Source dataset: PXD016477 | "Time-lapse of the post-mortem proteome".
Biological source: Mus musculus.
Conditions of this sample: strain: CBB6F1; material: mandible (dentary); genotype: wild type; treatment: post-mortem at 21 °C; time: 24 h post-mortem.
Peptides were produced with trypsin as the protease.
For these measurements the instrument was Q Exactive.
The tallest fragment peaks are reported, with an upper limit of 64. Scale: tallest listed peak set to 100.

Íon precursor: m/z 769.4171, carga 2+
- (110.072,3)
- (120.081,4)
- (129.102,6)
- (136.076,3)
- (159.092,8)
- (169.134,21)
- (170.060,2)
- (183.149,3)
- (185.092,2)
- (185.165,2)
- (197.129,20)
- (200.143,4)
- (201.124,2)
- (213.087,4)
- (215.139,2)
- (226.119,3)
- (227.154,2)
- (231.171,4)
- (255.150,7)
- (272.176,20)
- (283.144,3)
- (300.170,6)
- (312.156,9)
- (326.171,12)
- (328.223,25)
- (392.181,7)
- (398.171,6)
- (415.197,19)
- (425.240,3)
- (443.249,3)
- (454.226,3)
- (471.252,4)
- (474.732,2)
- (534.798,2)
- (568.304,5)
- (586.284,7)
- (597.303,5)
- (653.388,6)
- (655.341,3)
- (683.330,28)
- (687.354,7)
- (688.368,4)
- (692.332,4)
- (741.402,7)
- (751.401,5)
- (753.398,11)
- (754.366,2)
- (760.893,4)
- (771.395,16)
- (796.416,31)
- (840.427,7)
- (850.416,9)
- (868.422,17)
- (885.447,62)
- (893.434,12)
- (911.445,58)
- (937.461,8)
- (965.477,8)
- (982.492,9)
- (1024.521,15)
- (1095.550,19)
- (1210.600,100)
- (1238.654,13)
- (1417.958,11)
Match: WLDLKDNPLDPVL - confident
Mods: none
Formula: C72H112N16O21
Calculated mass: 1536.8188 Da
Intensity explained: 57%
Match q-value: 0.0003
Protein: Leucine-rich repeat-containing protein 59 (Lrrc59, Q922Q8)
Position in protein: 112-124
Peptide ends: one end was not made by the enzyme
Residues whose order the peaks leave open: W1-L2, L4-D6, V12-L13
Peak annotations: 1210.600: b10; 885.447: b7; 328.223: y3; 169.134: internal PV-CO; 272.176: a2; 197.129: internal PV; 415.197: b3; 868.422: b7-NH3; 771.395: b6; 1238.654: y11; 326.171: internal PLD; 753.398: b6-H2O; 312.156: internal DPV; 982.492: b8; 965.477: b8-NH3; 159.092: Imm-W; 653.388: y6; 300.170: b2; 597.303: b10-NH3^2; 231.171: y2; 471.252: internal LKDN; 760.893: parent-NH3^2; 213.087: internal DP; 443.249: y4; 425.240: y4-H2O; 185.092: internal DP-CO; 754.366: b6-NH3